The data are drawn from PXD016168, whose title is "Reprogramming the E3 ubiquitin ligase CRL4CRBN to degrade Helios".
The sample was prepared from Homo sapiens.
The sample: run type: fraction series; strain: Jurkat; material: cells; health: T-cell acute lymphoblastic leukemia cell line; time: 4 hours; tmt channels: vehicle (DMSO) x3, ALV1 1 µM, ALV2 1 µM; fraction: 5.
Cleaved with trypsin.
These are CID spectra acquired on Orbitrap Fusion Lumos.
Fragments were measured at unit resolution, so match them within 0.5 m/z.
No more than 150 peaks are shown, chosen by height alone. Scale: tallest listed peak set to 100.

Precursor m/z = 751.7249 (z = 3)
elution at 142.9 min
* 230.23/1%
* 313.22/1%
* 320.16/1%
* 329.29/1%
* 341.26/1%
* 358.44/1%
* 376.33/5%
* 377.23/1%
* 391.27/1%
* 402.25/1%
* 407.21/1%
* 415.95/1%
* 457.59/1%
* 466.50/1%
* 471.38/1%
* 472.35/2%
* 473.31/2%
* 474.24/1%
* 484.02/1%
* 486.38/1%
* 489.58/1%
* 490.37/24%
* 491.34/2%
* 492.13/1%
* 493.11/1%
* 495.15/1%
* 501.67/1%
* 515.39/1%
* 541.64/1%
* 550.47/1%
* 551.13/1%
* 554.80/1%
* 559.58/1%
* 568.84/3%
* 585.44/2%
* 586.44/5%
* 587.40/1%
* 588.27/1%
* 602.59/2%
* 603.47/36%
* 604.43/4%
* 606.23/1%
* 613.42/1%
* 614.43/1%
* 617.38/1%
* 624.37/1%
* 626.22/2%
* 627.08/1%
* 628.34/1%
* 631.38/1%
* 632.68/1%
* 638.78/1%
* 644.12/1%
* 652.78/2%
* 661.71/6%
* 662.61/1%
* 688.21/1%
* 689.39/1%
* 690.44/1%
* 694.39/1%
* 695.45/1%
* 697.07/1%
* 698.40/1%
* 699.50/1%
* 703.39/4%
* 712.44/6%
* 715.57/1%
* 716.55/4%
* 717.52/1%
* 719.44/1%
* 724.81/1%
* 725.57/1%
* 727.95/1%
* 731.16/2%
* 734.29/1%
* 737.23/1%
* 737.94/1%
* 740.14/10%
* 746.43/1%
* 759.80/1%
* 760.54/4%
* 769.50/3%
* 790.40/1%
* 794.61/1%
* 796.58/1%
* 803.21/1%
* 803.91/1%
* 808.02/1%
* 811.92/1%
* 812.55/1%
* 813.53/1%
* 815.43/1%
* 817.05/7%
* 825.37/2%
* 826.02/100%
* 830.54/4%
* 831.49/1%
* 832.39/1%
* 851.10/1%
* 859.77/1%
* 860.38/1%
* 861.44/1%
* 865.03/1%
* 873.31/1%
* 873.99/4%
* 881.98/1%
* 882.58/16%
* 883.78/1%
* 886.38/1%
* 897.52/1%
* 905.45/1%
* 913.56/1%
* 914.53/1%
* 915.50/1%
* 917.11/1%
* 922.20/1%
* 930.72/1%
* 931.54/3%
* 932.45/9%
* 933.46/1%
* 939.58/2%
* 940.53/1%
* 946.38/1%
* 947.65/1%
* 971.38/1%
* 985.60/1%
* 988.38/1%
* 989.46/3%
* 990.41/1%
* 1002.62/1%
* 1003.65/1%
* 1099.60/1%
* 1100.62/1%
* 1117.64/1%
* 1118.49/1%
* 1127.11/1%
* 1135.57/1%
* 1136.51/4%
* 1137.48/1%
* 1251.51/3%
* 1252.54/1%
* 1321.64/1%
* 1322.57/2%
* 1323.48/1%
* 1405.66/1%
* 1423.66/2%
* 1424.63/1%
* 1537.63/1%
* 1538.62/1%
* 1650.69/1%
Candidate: [+229.1629]-QLC[+57.0215]DN[+0.9840]AGFDATNILNK[+229.1629]
Reliability: high, 95%
Alternatives: none close
Modifications: a TMT 6/10/11-plex tag on the N-terminus, carbamidomethylation on C3, deamidation on N5 and a TMT 6/10/11-plex tag on K16
Monoisotopic mass: 2252.1513 Da
Error: +0.7 ppm
Matched intensity: 73%
Bond coverage: 10 of 15
From protein: T-complex protein 1 subunit eta (CCT7, Q99832)
Position in protein: 448-463
Taxon: Homo sapiens
Order not shown by the fragments: Q1-A6
Fragment ions:
826.02 b13^2+
603.47 y3
490.37 y2
882.58 b14^2+
932.45 b6
817.05 b13-H2O^2+
712.44 b11^2+
586.44 y3-NH3
376.33 y1
1136.51 b8
716.55 y4
830.54 y5
760.54 b12-H2O^2+
703.39 b11-H2O^2+
604.43 y3 iso1
769.50 b12^2+
989.46 b7
931.54 y6
568.84 b8^2+
1251.51 b9
1322.57 b10
585.44 y3-H2O
473.31 y2-NH3
491.34 y2 iso1
933.46 b6 iso1
831.49 y5 iso1
1323.48 b10 iso1
717.52 y4 iso1
474.24 y2-NH3 iso1
1137.48 b8 iso1
1252.54 b9 iso1
587.40 y3-NH3 iso1
990.41 b7 iso1
377.23 y1 iso1